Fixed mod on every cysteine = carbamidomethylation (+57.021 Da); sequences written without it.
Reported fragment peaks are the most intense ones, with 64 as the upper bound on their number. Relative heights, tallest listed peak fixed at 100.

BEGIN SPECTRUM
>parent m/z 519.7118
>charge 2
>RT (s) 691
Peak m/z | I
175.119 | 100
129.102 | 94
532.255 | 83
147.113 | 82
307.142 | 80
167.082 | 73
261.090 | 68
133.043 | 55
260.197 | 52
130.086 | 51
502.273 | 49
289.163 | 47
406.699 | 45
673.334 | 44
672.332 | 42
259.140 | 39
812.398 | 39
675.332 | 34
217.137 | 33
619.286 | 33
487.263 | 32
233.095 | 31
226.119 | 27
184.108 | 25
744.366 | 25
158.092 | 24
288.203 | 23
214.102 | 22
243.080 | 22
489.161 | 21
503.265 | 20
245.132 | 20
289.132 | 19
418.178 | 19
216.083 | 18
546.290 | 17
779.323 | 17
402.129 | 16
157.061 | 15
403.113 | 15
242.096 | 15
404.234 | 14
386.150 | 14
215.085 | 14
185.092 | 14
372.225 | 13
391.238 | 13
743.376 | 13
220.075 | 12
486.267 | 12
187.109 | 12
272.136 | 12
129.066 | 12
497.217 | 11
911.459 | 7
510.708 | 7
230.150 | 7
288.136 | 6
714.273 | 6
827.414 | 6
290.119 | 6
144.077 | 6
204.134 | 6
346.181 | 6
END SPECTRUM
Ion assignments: 147.11 is y1, 307.14 is y2, 532.26 is y4, 619.29 is y5, 779.32 is y6, 129.10 is y1-H2O, 130.09 is y1-NH3, 289.13 is y2-H2O, 290.12 is y2-NH3, 418.18 is y3-NH3, 242.10 is b2-H2O, 243.08 is b2-NH3, 402.13 is b3-H2O, 403.11 is b3-NH3, 489.16 is b4-H2O, 714.27 is b6-H2O, 510.71 is p-H2O 2+, 386.15 is internal PQC, 133.04 is Imm-C(cam)
Peptide matches:
- QMCSPQCK [confident, 99%]
Modifications: only the fixed ones
Formula: C39H67N13O14S3
Theoretical neutral mass: 1037.4093 Da
Share of listed intensity explained: 36%
Cleavages seen: 5 of 7
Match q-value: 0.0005
Observed mass: 1037.409 Da
Residues the ladder does not order: Q1-M2, P5-Q6

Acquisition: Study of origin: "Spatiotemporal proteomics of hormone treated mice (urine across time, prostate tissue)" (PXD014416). The material is from Mus musculus. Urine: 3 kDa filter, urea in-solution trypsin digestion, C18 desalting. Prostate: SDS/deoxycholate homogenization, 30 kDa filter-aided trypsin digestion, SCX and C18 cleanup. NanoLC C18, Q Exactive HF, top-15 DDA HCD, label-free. The proteins were cleaved with trypsin. The spectra were recorded with HCD fragmentation.